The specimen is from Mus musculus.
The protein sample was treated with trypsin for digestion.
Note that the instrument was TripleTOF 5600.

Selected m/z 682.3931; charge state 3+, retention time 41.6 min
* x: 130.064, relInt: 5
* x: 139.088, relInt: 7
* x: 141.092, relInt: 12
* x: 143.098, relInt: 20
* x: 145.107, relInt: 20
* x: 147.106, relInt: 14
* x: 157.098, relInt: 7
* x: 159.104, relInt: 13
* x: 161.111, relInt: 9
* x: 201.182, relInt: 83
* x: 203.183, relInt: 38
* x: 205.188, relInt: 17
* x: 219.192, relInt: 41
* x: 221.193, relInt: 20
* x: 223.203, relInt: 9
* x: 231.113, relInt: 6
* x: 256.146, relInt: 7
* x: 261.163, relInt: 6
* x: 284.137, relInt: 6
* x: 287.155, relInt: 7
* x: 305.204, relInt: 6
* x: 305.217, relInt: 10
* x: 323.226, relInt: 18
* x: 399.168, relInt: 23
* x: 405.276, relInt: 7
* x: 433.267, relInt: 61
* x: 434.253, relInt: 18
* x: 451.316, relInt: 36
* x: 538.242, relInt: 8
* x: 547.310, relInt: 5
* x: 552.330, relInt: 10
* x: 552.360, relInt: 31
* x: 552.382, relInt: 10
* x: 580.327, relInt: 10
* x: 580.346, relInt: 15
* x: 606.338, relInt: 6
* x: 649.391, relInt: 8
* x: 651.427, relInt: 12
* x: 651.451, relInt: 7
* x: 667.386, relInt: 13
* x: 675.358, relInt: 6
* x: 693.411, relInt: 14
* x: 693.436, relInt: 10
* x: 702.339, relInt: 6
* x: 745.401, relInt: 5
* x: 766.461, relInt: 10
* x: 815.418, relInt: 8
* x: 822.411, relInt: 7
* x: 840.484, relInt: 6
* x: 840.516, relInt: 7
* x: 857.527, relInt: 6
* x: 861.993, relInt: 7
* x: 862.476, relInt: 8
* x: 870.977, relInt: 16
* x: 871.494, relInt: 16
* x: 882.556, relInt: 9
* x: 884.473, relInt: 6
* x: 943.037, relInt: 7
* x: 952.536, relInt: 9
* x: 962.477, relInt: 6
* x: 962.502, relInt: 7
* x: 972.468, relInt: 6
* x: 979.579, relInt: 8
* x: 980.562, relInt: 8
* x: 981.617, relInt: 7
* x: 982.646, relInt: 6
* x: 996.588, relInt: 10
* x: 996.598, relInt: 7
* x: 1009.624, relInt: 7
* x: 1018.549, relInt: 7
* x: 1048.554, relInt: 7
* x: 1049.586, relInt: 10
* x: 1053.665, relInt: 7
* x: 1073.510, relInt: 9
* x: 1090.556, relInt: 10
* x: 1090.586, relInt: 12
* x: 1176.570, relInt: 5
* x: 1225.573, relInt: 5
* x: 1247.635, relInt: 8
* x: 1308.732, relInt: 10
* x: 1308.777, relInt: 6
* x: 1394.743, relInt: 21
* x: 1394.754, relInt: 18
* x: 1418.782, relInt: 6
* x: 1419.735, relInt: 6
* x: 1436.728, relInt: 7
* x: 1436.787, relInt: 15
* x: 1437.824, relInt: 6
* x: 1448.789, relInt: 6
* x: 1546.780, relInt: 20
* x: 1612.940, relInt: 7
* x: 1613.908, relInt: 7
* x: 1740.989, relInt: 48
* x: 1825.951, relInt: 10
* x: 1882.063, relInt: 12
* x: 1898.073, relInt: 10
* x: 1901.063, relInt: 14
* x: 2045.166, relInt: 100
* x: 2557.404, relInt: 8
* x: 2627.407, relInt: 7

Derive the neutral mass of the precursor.
It is 2044.157 Da, since (m/z − 1.00728) × 3 gives that value.

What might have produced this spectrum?
1. [iTRAQ8plex]-QFLFRPWDVTK[iTRAQ8plex] | high

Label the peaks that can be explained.
y1 +K[iTRAQ8plex] 451.316; y2 +T 552.360; y3 +V 651.427; y4 +D 766.461; y5 +W 952.536; y6 +P 1049.586; y10 1612.940; b1 +[iTRAQ8plex]-Q 433.267; b2 +F 580.346; b3 +L 693.436; b4 +F 840.484; b5 +R 996.598; b8 +PWD 1394.754; y9-NH3 1448.789; b5-NH3 979.579; a1 405.276; prec 2045.166

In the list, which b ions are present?
b1, b2, b3, b4, b5 and b8.

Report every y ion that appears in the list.
y1, y2, y3, y4, y5, y6 and y10.

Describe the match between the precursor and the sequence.
The calculated m/z equals 682.3979; accordingly, the error equals -7.1 ppm.

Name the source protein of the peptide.
Ubiquitin-like modifier-activating enzyme 1 (Uba1, Q02053), residues 516 to 526.